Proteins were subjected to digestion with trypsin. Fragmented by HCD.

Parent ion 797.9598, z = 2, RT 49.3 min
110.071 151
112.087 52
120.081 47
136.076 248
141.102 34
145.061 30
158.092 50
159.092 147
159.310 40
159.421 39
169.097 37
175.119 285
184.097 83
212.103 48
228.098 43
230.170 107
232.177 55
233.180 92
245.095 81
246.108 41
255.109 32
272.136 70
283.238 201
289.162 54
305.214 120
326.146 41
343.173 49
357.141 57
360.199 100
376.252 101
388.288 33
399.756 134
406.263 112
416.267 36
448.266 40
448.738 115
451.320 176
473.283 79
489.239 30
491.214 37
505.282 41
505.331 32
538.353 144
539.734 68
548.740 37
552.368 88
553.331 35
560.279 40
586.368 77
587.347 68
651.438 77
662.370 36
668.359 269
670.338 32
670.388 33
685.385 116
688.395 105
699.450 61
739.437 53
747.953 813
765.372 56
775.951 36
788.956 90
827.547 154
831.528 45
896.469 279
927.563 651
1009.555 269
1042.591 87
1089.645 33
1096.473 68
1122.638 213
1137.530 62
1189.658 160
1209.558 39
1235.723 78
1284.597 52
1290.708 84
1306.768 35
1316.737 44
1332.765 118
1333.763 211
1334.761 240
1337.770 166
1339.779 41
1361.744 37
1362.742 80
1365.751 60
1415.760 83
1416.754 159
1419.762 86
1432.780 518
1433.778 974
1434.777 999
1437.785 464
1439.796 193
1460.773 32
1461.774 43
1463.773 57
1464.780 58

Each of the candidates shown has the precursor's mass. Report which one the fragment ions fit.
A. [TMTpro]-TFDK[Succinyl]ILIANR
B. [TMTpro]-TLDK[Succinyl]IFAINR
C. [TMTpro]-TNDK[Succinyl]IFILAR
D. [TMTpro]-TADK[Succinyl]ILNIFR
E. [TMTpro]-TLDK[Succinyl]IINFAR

Final answer: A, [TMTpro]-TFDK[Succinyl]ILIANR. Matched fragment ions of the b and y series: 18 for A, 7 for B, 3 for C, 3 for D and 3 for E.

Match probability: 0.90
Explained peaks:
927.563  y7
175.119  y1
896.469  b4
668.359  b3
1009.555  b5
1122.638  b6
1189.658  y9
305.214  cleaved tag
406.263  b1
360.199  y3
788.956  parent-H2O²⁺
1042.591  y8
473.283  y4
1235.723  b7
586.368  y5
272.136  y2-NH3
699.450  y6
289.162  y2
112.087  imm(R-NH3)
158.092  y1-NH3
343.173  y3-NH3
120.081  imm(F)
505.282  b5²⁺
491.214  int FDK[Succinyl]
553.331  b2
1306.768  b8